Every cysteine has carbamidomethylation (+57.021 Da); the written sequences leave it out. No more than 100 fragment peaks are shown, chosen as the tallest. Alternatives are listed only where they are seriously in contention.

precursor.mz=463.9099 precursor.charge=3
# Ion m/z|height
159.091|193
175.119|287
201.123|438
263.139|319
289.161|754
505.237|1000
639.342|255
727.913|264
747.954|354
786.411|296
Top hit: DIKPANFVTDGGR (0.90)
Mods: none; Chemical formula: C60H96N18O20; Theoretical neutral mass: 1388.7048 Da; Cleavages seen: 5 of 12; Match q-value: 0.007; Observed mass: 1388.708 Da; Residues the ladder does not order: D1-N6, T9-D10
Peak labels: 175.119 (y1+), 201.123 (a2+), 289.161 (y3+), 505.237 (y5+), 639.342 (b6+), 786.411 (b7+)

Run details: Protein digestion was performed with trypsin. The instrument was Orbitrap Fusion.